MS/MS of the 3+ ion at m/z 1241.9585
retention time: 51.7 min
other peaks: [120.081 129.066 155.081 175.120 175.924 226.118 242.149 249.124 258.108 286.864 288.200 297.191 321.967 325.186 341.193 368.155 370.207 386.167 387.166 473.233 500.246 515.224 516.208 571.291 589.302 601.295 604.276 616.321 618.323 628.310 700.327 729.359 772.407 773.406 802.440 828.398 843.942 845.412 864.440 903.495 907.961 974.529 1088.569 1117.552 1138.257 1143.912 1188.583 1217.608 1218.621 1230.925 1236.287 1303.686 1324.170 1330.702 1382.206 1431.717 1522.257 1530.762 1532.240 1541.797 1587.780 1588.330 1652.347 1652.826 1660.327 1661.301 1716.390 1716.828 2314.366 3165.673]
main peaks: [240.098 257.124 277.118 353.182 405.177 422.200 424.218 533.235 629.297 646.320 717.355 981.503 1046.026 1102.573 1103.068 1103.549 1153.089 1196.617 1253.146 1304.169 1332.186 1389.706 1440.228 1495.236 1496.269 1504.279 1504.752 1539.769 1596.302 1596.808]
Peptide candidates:
- FEQQLAQTDGTLSTLEFQREAIENATTNAEVLR (99%)
PTMs: none
Precursor mass error: +4.0 ppm
Backbone bonds with an ion: 26 of 32
From protein: Charged multivesicular body protein 4a (CHMP4A, Q9BY43)
Species: Homo sapiens
Neutral mass: 3722.854 Da
Order not shown by the fragments: F1-E2, E20-A21, T27-V31
Fragment matches:
175.120  y1
288.200  y2
802.440  y7
903.495  y8
974.529  y9
1088.569  y10
1217.608  y11
1330.702  y12
1530.762  y14
843.942  y15 2+
907.961  y16 2+
981.503  y17 2+
1046.026  y18 2+
1102.573  y19 2+
1153.089  y20 2+
1196.617  y21 2+
1253.146  y22 2+
1303.686  y23 2+
1332.186  y24 2+
1389.706  y25 2+
1440.228  y26 2+
1504.279  y27 2+
1539.769  y28 2+
1596.302  y29 2+
1660.327  y30 2+
277.118  b2
405.177  b3
533.235  b4
646.320  b5
717.355  b6
845.412  b7
1431.717  y26-NH3 2+
1495.236  y27-H2O 2+
1587.780  y29-NH3 2+
387.166  b3-H2O
515.224  b4-H2O
516.208  b4-NH3
628.310  b5-H2O
629.297  b5-NH3
700.327  b6-NH3
828.398  b7-NH3
1188.583  b21-H2O 2+
249.124  a2
618.323  a5
1236.287  precursor-NH3 3+
240.098  internal EQ-H2O
242.149  internal QL
257.124  internal QQ
258.108  internal EQ
368.155  internal EQQ-H2O
370.207  internal QQL
386.167  internal EQQ
120.081  immonium F
1103.068  y19 2+ isotope
1596.808  y29 2+ isotope

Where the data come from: Source species: Homo sapiens. Proteins were digested with trypsin. Acquired with HCD fragmentation.